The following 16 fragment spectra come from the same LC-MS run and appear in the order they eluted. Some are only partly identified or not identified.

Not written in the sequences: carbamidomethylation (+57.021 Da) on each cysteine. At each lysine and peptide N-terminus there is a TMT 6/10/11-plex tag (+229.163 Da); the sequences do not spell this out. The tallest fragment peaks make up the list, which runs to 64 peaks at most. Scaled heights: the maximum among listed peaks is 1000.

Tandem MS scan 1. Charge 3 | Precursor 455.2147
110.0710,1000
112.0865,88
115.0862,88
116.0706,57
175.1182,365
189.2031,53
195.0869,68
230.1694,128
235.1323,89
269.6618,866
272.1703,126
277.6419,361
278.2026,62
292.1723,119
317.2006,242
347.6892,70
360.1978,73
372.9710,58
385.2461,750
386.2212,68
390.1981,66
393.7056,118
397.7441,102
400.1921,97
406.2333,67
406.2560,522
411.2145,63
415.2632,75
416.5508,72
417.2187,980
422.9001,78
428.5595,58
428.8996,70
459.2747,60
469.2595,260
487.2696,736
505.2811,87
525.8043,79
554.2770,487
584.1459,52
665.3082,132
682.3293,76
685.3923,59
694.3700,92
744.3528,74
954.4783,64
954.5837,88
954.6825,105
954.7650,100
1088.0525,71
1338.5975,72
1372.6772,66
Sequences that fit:
1. SST[Phospho]PQHGGQR - possible
2. SS[Phospho]TPQHGGQR - possible
Assigned peaks (first sequence): 175.1182 is y1; 360.1978 is y3; 417.2187 is y4; 554.2770 is y5; 277.6419 is y5++; 682.3293 is y6; 390.1981 is y7++; 317.2006 is b1; 400.1921 is y4-NH3; 665.3082 is y6-NH3; 386.2212 is b2-H2O; 487.2696 is b3-H3PO4; 195.0869 is HG internal; 110.0710 is imm(H); 112.0865 is imm(R-NH3); 230.1694 is whole tag

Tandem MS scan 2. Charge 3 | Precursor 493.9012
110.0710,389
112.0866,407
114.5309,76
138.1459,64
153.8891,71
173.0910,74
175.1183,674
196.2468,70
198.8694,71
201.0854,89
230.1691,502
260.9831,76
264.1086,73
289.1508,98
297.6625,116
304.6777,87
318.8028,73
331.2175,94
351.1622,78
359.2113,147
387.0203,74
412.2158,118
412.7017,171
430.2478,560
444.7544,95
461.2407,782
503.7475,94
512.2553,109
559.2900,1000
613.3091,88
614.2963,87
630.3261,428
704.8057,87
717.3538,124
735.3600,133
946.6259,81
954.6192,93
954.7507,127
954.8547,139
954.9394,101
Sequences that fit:
1. EAEASAS[Phospho]GHRR - confident
Assigned peaks: 175.1183 is y1; 331.2175 is y2; 359.2113 is b1; 430.2478 is b2; 559.2900 is b3; 630.3261 is b4; 717.3538 is b5; 297.6625 is y5-H3PO4++; 412.2158 is y8-H3PO4++; 512.2553 is y10-H3PO4++; 461.2407 is p-H3PO4+++; 173.0910 is AE-CO internal; 201.0854 is AE internal; 110.0710 is imm(H); 112.0866 is imm(R-NH3); 230.1691 is whole tag

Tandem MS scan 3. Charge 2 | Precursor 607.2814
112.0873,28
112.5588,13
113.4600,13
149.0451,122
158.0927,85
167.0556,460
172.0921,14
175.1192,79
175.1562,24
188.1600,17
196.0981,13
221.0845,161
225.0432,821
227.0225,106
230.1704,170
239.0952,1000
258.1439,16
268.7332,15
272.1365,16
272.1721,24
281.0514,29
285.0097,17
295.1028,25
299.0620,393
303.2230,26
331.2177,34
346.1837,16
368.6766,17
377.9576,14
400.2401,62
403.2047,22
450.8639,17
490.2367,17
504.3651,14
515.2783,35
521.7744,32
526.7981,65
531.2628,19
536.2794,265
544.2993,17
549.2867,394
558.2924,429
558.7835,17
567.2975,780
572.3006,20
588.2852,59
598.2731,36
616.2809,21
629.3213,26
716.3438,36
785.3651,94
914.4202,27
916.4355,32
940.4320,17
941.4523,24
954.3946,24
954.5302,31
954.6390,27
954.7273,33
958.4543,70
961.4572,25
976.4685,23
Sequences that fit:
1. TS[Phospho]QGQGGGGR - confident
Assigned peaks: 175.1192 is y1; 346.1837 is y4; 403.2047 is y5; 531.2628 is y6; 588.2852 is y7; 716.3438 is y8; 331.2177 is b1; 158.0927 is y1-NH3; 272.1365 is y3-NH3; 785.3651 is y9-H3PO4; 400.2401 is b2-H3PO4; 303.2230 is a1; 558.2924 is p-H3PO4++; 598.2731 is p-H2O++; 112.0873 is imm(R-NH3); 230.1704 is whole tag

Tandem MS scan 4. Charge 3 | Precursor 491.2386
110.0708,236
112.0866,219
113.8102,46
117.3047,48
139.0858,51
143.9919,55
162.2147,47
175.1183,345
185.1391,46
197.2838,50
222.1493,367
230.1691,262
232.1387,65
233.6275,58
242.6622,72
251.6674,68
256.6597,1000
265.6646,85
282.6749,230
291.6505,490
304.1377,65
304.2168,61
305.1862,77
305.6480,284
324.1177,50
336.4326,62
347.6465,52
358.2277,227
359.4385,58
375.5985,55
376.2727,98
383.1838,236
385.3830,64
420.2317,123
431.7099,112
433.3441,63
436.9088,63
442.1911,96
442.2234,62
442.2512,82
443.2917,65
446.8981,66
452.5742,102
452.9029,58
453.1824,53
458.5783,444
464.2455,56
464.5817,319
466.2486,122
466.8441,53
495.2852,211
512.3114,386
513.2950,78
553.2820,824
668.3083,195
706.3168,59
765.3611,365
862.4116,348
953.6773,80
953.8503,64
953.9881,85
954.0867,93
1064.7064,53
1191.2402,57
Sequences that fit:
1. GRS[Phospho]PPDSPHGR - confident
Assigned peaks: 175.1183 is y1; 232.1387 is y2; 466.2486 is y4; 233.6275 is y4++; 553.2820 is y5; 668.3083 is y6; 765.3611 is y7; 383.1838 is y7++; 862.4116 is y8; 431.7099 is y8++; 443.2917 is b2; 222.1493 is b2++; 305.6480 is b3++; 512.3114 is b3-H3PO4; 256.6597 is b3-H3PO4++; 305.1862 is b4-H3PO4++; 458.5783 is p-H3PO4+++; 110.0708 is imm(H); 112.0866 is imm(R-NH3); 230.1691 is whole tag

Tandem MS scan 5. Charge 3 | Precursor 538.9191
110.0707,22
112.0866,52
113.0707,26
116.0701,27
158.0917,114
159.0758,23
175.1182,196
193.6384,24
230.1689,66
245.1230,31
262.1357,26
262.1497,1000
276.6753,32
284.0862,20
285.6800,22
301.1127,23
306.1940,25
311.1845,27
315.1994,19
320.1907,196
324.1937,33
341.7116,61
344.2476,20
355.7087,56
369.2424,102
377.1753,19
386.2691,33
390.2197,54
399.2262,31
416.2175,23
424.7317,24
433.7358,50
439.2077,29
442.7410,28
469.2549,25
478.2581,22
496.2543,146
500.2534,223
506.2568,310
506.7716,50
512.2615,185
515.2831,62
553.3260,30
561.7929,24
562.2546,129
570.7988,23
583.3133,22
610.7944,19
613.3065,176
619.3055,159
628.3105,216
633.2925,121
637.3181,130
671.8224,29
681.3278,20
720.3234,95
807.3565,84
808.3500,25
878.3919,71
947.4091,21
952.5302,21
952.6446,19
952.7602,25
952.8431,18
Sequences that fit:
1. RPSS[Phospho]ASSAGQDSR - probable
2. RPS[Phospho]SASSAGQDSR - unlikely
Assigned peaks (first sequence): 175.1182 is y1; 262.1497 is y2; 377.1753 is y3; 562.2546 is y5; 633.2925 is y6; 720.3234 is y7; 807.3565 is y8; 878.3919 is y9; 386.2691 is b1; 193.6384 is b1++; 285.6800 is b3++; 158.0917 is y1-NH3; 245.1230 is y2-NH3; 947.4091 is y10-H3PO4; 553.3260 is b3-NH3; 276.6753 is b3-H2O++; 320.1907 is b4-H3PO4++; 355.7087 is b5-H3PO4++; 399.2262 is b6-H3PO4++; 439.2077 is b6-H2O++; 442.7410 is b7-H3PO4++; 478.2581 is b8-H3PO4++; 506.7716 is b9-H3PO4++; 570.7988 is b10-H3PO4++; 628.3105 is b11-H3PO4++; 671.8224 is b12-H3PO4++; 506.2568 is p-H3PO4+++; 159.0758 is AS internal; 301.1127 is GQD internal; 112.0866 is imm(R-NH3); 230.1689 is whole tag

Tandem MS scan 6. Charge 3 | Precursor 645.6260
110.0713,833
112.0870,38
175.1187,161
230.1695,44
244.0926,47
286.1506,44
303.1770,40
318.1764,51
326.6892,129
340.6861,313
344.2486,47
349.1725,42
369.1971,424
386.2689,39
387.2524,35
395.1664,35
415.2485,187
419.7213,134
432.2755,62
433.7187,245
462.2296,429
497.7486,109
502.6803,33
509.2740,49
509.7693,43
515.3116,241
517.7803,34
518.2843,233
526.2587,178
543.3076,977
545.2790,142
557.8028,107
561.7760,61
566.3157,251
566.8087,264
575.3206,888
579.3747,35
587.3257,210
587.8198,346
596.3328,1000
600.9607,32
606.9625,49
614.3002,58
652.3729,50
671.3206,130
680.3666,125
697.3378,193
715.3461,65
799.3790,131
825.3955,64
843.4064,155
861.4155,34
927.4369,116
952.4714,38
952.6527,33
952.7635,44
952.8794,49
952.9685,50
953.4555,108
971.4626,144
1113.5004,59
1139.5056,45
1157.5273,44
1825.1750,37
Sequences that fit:
1. GGAQHGEGAGATS[Phospho]GGGAAGR - probable
2. GGAQHGEGAGAT[Phospho]SGGGAAGR - unlikely
Assigned peaks (first sequence): 175.1187 is y1; 303.1770 is y3; 545.2790 is y7; 415.2485 is b3; 543.3076 is b4; 680.3666 is b5; 340.6861 is b5++; 369.1971 is b6++; 433.7187 is b7++; 462.2296 is b8++; 497.7486 is b9++; 526.2587 is b10++; 561.7760 is b11++; 286.1506 is y3-NH3; 614.3002 is y8-H3PO4; 715.3461 is y9-H3PO4; 843.4064 is y11-H3PO4; 971.4626 is y13-H3PO4; 1157.5273 is y15-H3PO4; 387.2524 is a3; 515.3116 is a4; 652.3729 is a5; 244.0926 is GEG internal; 110.0713 is imm(H); 112.0870 is imm(R-NH3); 230.1695 is whole tag

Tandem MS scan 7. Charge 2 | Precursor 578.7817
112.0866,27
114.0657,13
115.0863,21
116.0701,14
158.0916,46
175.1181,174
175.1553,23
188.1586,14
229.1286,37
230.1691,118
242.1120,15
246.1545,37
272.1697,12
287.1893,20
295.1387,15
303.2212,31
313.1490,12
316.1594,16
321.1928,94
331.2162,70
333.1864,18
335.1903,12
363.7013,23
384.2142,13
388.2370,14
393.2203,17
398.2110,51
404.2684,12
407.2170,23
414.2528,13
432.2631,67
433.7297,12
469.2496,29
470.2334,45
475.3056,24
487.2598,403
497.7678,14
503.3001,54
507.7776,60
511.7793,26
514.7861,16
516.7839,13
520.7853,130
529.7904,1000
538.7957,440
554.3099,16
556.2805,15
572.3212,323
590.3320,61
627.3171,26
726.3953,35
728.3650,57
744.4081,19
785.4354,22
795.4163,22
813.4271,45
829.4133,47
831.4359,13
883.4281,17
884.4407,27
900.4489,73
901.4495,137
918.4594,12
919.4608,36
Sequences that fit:
1. TTAS[Phospho]PGSAR - confident
Assigned peaks: 175.1181 is y1; 246.1545 is y2; 333.1864 is y3; 487.2598 is y5; 331.2162 is b1; 432.2631 is b2; 503.3001 is b3; 158.0916 is y1-NH3; 229.1286 is y2-NH3; 316.1594 is y3-NH3; 469.2496 is y5-H2O; 470.2334 is y5-NH3; 556.2805 is y6-H3PO4; 627.3171 is y7-H3PO4; 728.3650 is y8-H3PO4; 414.2528 is b2-H2O; 572.3212 is b4-H3PO4; 726.3953 is b6-H3PO4; 813.4271 is b7-H3PO4; 303.2212 is a1; 404.2684 is a2; 475.3056 is a3; 529.7904 is p-H3PO4++; 242.1120 is PGS internal; 313.1490 is PGSA internal; 112.0866 is imm(R-NH3); 230.1691 is whole tag

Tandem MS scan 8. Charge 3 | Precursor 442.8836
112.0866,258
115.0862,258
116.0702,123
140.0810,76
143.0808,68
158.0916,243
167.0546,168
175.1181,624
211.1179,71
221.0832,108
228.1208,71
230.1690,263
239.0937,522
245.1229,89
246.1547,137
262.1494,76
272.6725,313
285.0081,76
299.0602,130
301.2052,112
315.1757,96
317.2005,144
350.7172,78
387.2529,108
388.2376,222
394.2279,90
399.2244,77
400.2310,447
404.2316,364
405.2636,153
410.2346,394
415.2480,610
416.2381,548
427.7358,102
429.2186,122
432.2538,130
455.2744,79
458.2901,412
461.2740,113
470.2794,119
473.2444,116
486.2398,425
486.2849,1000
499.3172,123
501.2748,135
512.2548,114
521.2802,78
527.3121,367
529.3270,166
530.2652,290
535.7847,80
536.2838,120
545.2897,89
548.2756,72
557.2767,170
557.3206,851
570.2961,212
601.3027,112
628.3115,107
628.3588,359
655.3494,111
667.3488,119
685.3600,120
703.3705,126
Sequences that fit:
1. ANAAAAGGT[Phospho]SAR - possible
2. ANAAAAGGTS[Phospho]AR - possible
Assigned peaks (first sequence): 175.1181 is y1; 246.1547 is y2; 301.2052 is b1; 415.2480 is b2; 486.2849 is b3; 557.3206 is b4; 628.3588 is b5; 158.0916 is y1-NH3; 315.1757 is y3-H2O; 473.2444 is y5-H3PO4; 530.2652 is y6-H3PO4; 601.3027 is y7-H3PO4; 387.2529 is a2; 458.2901 is a3; 529.3270 is a4; 112.0866 is imm(R-NH3); 230.1690 is whole tag

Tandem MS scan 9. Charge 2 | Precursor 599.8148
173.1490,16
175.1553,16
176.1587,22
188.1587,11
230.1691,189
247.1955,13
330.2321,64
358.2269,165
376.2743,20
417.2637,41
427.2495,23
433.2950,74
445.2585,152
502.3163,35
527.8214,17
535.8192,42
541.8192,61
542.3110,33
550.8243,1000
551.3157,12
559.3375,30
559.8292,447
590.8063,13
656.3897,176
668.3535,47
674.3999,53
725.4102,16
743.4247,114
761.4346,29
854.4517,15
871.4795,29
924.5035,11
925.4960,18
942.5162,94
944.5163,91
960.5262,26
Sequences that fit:
1. QSPGS[Phospho]GK - confident
Assigned peaks: 376.2743 is y1; 433.2950 is y2; 358.2269 is b1; 445.2585 is b2; 542.3110 is b3; 502.3163 is y3-H3PO4; 559.3375 is y4-H3PO4; 656.3897 is y5-H3PO4; 743.4247 is y6-H3PO4; 427.2495 is b2-H2O; 668.3535 is b5-H3PO4; 330.2321 is a1; 417.2637 is a2; 550.8243 is p-H3PO4++; 590.8063 is p-H2O++; 230.1691 is whole tag

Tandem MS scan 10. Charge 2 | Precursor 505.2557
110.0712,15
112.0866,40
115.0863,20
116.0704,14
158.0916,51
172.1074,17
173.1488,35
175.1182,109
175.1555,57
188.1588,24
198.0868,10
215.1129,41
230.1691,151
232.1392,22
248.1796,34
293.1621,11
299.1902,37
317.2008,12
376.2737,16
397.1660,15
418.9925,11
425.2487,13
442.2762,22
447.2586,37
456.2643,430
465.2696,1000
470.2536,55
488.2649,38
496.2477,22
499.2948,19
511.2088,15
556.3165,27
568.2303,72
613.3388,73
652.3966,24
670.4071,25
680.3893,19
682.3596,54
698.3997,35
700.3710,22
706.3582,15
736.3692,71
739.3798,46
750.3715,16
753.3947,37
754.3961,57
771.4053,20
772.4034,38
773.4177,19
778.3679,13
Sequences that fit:
1. S[Phospho]GGGPLGR - confident
Assigned peaks: 175.1182 is y1; 232.1392 is y2; 442.2762 is y4; 499.2948 is y5; 556.3165 is y6; 613.3388 is y7; 397.1660 is b1; 511.2088 is b3; 568.2303 is b4; 778.3679 is b6; 158.0916 is y1-NH3; 215.1129 is y2-NH3; 425.2487 is y4-NH3; 470.2536 is b4-H3PO4; 680.3893 is b6-H3PO4; 750.3715 is a6; 456.2643 is p-H3PO4++; 496.2477 is p-H2O++; 112.0866 is imm(R-NH3); 230.1691 is whole tag

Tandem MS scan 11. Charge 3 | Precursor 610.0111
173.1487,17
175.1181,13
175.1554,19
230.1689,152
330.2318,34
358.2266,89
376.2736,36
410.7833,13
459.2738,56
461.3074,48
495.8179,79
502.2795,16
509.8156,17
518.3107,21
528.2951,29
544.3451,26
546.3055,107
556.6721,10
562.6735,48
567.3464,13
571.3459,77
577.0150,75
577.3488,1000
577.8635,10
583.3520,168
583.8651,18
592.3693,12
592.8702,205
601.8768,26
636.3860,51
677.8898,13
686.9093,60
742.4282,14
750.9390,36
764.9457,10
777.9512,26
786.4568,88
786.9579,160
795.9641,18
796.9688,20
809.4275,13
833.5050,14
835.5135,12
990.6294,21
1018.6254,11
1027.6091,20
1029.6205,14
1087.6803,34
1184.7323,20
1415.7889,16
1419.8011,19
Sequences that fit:
1. QTSPPS[Phospho]TSKK - probable
Assigned peaks: 376.2736 is y1; 410.7833 is y3++; 461.3074 is y4++; 358.2266 is b1; 459.2738 is b2; 546.3055 is b3; 990.6294 is y5-H3PO4; 495.8179 is y5-H3PO4++; 1087.6803 is y6-H3PO4; 544.3451 is y6-H3PO4++; 1184.7323 is y7-H3PO4; 592.8702 is y7-H3PO4++; 636.3860 is y8-H3PO4++; 686.9093 is y9-H3PO4++; 528.2951 is b3-H2O; 809.4275 is b6-H3PO4; 677.8898 is b9-H3PO4++; 330.2318 is a1; 518.3107 is a3; 577.3488 is p-H3PO4+++; 230.1689 is whole tag

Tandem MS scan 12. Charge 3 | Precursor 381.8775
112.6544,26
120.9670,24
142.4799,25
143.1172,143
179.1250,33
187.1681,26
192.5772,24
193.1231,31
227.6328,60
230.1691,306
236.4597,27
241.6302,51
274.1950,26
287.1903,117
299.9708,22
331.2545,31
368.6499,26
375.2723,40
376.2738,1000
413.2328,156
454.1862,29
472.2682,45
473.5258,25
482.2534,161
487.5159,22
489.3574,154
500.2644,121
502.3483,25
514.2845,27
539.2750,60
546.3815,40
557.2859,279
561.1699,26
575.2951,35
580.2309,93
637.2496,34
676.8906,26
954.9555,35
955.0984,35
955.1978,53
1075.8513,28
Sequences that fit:
1. GS[Phospho]GSGLK - confident
Assigned peaks: 376.2738 is y1; 489.3574 is y2; 546.3815 is y3; 287.1903 is b1; 454.1862 is b2; 413.2328 is b3-H3PO4; 500.2644 is b4-H3PO4; 580.2309 is b4-H2O; 557.2859 is b5-H3PO4; 637.2496 is b5-H2O; 230.1691 is whole tag

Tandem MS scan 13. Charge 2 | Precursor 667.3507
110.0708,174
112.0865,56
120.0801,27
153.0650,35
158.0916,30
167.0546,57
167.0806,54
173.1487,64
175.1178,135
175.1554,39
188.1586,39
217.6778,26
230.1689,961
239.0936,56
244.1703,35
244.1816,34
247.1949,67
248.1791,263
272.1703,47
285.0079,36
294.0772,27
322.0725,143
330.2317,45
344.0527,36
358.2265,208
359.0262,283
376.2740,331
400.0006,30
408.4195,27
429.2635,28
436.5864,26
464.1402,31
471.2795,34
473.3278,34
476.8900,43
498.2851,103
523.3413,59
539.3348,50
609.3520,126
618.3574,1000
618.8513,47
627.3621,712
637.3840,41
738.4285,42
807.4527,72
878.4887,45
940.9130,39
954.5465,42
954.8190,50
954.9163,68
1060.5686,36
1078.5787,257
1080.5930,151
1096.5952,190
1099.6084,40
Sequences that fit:
1. QAS[Phospho]TNFK - confident
Assigned peaks: 376.2740 is y1; 523.3413 is y2; 637.3840 is y3; 738.4285 is y4; 358.2265 is b1; 429.2635 is b2; 807.4527 is y5-H3PO4; 878.4887 is y6-H3PO4; 498.2851 is b3-H3PO4; 330.2317 is a1; 618.3574 is p-H3PO4++; 120.0801 is imm(F); 230.1689 is whole tag

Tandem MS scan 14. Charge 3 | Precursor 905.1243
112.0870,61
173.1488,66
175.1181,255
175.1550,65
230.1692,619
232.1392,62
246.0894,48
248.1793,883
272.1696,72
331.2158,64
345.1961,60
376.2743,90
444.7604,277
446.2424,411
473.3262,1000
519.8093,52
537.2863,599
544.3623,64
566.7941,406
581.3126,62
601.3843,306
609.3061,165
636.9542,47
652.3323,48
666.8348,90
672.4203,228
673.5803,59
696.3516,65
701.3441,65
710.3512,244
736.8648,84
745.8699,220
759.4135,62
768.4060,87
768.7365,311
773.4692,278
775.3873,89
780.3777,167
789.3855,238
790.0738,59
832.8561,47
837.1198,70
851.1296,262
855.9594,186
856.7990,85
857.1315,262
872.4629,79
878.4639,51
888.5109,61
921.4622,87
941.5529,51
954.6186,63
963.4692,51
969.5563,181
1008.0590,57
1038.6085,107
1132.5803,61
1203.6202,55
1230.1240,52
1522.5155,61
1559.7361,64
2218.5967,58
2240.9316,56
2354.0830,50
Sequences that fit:
1. DAKDEDAESASPS[Phospho]VTAGAPK - probable
Assigned peaks: 376.2743 is y1; 473.3262 is y2; 544.3623 is y3; 601.3843 is y4; 672.4203 is y5; 773.4692 is y6; 345.1961 is b1; 888.5109 is b4; 444.7604 is b4++; 1132.5803 is b6; 566.7941 is b6++; 1203.6202 is b7; 666.8348 is b8++; 710.3512 is b9++; 745.8699 is b10++; 789.3855 is b11++; 941.5529 is y8-H3PO4; 1038.6085 is y9-H3PO4; 519.8093 is y9-H3PO4++; 701.3441 is b9-H2O++; 736.8648 is b10-H2O++; 780.3777 is b11-H2O++; 872.4629 is p-H3PO4+++; 230.1692 is whole tag

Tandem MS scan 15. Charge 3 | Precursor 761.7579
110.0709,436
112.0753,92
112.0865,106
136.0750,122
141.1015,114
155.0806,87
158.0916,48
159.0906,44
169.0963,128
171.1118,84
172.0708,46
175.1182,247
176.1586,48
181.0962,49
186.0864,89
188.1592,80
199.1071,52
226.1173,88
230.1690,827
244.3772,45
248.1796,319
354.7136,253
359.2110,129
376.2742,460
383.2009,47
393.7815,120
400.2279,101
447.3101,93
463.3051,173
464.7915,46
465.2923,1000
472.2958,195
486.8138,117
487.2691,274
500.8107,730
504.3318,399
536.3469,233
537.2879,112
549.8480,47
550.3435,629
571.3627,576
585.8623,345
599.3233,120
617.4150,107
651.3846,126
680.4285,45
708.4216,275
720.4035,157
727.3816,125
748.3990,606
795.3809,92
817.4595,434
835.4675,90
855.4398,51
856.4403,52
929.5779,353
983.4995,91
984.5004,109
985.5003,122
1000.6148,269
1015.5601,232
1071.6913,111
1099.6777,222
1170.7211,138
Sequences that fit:
1. KNLDAVAPTPS[Phospho]TSSK - possible
2. KNLDAVAPT[Phospho]PSTSSK - unlikely
Assigned peaks (first sequence): 376.2742 is y1; 463.3051 is y2; 651.3846 is y4; 929.5779 is b4; 465.2923 is b4++; 1000.6148 is b5; 500.8107 is b5++; 1099.6777 is b6; 1170.7211 is b7; 585.8623 is b7++; 720.4035 is y5-H3PO4; 817.4595 is y6-H3PO4; 1015.5601 is y8-H3PO4; 1071.6913 is a6; 141.1015 is AP-CO internal; 169.0963 is AP internal; 171.1118 is AV internal; 181.0962 is PT-H2O internal; 199.1071 is PT internal; 230.1690 is whole tag

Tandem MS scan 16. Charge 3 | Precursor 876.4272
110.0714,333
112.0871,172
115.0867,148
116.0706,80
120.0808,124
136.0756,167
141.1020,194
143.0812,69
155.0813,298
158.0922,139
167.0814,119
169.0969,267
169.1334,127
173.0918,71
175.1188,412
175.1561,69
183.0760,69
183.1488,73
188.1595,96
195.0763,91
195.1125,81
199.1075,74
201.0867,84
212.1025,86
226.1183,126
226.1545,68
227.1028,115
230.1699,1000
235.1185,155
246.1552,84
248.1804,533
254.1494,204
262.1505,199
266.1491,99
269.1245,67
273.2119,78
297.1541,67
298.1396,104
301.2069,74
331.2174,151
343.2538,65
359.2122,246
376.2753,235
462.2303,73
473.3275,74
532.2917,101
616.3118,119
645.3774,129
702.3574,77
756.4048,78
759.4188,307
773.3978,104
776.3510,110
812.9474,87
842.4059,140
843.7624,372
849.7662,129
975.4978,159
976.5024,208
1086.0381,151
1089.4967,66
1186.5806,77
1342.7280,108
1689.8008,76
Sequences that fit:
1. EPVERPIGS[Phospho]YTALEGQEAESR - possible
2. EPVERPIGSYT[Phospho]ALEGQEAESR - possible
Assigned peaks (first sequence): 175.1188 is y1; 262.1505 is y2; 462.2303 is y4; 776.3510 is y7; 359.2122 is b1; 158.0922 is y1-NH3; 1689.8008 is y16-H3PO4; 1086.0381 is y20-H3PO4++; 756.4048 is b12-H3PO4++; 812.9474 is b13-H3PO4++; 331.2174 is a1; 843.7624 is p-H3PO4+++; 112.0871 is imm(R-NH3); 136.0756 is imm(Y); 230.1699 is whole tag

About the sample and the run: The biological source of the sample is Chlamydomonas reinhardtii. Protease: trypsin. Spectra were acquired by HCD fragmentation.